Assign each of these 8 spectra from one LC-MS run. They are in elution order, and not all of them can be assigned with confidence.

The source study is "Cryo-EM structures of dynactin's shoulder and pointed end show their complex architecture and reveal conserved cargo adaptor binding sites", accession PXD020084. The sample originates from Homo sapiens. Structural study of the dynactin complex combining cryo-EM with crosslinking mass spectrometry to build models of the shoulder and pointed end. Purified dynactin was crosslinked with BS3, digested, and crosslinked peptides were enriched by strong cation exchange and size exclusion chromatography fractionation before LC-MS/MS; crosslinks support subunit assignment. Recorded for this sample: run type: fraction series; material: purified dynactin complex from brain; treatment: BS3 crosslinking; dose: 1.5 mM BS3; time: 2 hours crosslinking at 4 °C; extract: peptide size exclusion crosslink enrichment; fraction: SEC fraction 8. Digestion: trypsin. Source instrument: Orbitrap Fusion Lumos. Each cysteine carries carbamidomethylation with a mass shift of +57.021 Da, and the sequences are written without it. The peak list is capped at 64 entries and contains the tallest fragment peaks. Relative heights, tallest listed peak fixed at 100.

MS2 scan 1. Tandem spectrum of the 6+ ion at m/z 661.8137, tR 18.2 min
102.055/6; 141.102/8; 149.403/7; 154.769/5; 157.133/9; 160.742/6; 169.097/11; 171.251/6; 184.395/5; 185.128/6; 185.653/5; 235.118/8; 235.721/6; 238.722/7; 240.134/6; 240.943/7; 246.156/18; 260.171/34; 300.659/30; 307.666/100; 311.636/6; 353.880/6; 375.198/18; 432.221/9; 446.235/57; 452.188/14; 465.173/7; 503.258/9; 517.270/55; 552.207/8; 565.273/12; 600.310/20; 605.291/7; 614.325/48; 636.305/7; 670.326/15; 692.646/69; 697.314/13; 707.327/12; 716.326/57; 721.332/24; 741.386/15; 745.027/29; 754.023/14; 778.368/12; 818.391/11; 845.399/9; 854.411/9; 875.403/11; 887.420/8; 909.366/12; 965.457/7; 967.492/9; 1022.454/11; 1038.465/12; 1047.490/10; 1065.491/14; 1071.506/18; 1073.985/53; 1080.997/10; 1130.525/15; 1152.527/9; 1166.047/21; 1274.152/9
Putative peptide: unknown

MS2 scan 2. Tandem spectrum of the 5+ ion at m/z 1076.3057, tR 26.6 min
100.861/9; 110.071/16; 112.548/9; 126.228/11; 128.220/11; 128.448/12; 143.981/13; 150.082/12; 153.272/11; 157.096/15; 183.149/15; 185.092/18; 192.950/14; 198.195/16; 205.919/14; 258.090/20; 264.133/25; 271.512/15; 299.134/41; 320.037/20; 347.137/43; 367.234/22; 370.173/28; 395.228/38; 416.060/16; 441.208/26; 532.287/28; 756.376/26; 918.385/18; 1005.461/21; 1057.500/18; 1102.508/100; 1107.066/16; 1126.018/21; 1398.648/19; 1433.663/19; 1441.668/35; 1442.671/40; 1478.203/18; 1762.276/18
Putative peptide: unassigned

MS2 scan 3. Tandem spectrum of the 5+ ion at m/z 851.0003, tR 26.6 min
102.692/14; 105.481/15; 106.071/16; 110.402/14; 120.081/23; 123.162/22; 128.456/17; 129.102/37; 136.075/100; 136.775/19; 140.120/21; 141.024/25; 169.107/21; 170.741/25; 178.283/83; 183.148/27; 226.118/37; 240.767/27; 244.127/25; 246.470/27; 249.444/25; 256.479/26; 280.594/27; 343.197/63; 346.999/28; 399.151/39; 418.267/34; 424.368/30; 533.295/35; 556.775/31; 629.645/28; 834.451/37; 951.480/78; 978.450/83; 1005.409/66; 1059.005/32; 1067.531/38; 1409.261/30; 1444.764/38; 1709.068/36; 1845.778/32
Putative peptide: KDVPLGPEDPKEEDGSFDYSDEDNKPLQGSQTSLDGTIK (confidence 0.60)
Fragment matches: 136.075 = immonium Y | 978.450 = b18 2+ | 951.480 = b9 | 343.197 = b3 | 399.151 = int(GPED) | 1444.764 = y14 | 129.102 = y1-H2O | 834.451 = y8 | 226.118 = b2-H2O | 533.295 = y5 | 418.267 = y4 | 244.127 = b2 | 120.081 = immonium F

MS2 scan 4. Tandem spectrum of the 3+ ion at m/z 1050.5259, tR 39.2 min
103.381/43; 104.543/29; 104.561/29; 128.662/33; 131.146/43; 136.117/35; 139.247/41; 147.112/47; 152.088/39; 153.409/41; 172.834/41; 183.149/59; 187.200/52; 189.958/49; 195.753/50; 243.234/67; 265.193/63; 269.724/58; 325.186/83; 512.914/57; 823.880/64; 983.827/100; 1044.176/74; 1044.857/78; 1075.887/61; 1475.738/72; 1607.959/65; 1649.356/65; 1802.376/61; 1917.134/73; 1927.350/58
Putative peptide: unassigned

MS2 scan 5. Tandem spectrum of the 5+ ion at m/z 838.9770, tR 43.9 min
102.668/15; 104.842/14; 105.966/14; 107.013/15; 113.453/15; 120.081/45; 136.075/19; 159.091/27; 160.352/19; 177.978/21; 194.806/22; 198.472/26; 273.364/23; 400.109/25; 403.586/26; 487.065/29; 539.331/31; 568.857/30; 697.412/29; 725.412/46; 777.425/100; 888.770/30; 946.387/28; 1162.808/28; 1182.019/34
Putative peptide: RPTLAWLEDSSSCSDIPKLEGDSDDLLEDSDSEEHSR (confidence 0.60)
Fragment matches: 725.412 = b6 | 539.331 = b5 | 697.412 = a6 | 946.387 = y8 | 159.091 = immonium W

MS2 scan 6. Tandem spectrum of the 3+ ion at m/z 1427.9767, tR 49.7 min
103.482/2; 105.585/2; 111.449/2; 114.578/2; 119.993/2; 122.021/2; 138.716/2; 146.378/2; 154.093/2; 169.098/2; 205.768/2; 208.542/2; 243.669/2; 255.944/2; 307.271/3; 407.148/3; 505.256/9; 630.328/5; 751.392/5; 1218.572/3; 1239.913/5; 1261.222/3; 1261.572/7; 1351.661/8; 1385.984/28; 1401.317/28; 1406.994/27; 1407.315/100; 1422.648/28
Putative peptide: ETVGDLEAM[Oxidation]NEM[Oxidation]NDELQENARETELELREQLDMAGAR (confidence 0.60)
Fragment matches: 505.256 = y5 | 630.328 = y11 2+ | 751.392 = y13 2+

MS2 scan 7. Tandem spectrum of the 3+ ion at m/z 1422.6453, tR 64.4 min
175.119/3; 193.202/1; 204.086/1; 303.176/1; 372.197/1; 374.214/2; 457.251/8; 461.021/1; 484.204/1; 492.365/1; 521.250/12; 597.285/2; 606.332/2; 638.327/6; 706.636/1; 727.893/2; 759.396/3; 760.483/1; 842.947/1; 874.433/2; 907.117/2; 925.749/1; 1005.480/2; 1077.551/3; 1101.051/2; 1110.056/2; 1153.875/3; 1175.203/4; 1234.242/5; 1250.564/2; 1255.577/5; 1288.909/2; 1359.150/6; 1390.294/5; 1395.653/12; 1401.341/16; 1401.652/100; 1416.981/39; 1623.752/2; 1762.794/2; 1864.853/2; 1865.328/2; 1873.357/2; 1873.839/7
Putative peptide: ETVGDLEAMNEMNDELQENARETELELREQLDM[Oxidation]AGAR (confidence 0.60)
Fragment matches: 1416.981 = p-NH3 3+ | 521.250 = y5 | 457.251 = y5-CH4SO | 1873.839 = y32-H2O 2+ | 638.327 = y11 2+ | 1359.150 = y23 2+ | 175.119 = y1 | 759.396 = y13 2+ | 597.285 = b6-H2O | 374.214 = y4 | 874.433 = y15 2+ | 1873.357 = b32 2+ | 484.204 = b5-H2O | 303.176 = y3

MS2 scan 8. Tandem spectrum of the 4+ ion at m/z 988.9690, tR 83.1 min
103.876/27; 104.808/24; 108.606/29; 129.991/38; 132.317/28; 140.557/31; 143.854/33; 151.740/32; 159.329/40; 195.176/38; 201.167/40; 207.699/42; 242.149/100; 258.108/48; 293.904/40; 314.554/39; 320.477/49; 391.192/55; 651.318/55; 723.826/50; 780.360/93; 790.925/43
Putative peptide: LQEELSQAESTIDELKEQVDAALGAEEM[Oxidation]VEM[Oxidation]LTDR (confidence 0.60)
Fragment matches: 242.149 = b2 | 780.360 = y6 | 651.318 = y5 | 391.192 = y3 | 258.108 = int(DAA)